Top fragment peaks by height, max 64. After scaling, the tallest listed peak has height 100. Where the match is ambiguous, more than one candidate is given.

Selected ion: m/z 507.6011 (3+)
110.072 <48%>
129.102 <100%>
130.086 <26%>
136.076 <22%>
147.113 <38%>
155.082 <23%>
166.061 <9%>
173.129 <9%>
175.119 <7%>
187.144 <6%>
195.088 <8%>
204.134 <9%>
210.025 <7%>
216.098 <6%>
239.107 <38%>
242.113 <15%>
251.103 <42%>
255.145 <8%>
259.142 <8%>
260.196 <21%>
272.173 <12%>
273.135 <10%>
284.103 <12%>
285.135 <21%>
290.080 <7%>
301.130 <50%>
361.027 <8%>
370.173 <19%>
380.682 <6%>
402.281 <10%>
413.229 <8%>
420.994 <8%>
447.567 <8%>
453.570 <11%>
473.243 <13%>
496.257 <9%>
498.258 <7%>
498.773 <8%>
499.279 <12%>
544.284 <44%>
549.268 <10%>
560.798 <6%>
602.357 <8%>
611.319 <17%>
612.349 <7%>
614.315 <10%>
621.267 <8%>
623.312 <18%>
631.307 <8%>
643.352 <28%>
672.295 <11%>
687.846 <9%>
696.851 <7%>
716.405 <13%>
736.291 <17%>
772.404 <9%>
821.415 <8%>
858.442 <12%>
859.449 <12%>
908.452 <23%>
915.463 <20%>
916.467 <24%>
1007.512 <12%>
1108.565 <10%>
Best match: KFHTVSGSKC[Carbamidomethyl]EIK, 0.99
PTMs: carbamidomethylation on C10
Formula: C66H109N19O20S
Calculated monoisotopic mass: 1519.7817 Da
Precursor error: -0.1 ppm
Explained intensity: 35%
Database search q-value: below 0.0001
From protein: Heterogeneous nuclear ribonucleoprotein A/B (HNRNPAB, Q99729)
Location: 215-227
Organism: Homo sapiens
Residues whose order the peaks leave open: G7-K9, C10-E11
Interpreted peaks: 129.102 y1-H2O | 110.072 Imm-H | 147.113 y1 | 130.086 y1-NH3 | 908.452 y8 | 260.196 y2 | 623.312 y11^2 | 1007.512 y9 | 1108.565 y10 | 549.268 y4 | 614.315 y11-H2O^2 | 687.846 b12^2 | 821.415 y7 | 413.229 b3 | 259.142 b2-NH3 | 631.307 b11^2 | 696.851 y12^2

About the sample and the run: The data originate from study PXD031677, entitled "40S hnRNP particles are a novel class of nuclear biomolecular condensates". Sampled organism(s): Homo sapiens. Proteins were digested with trypsin.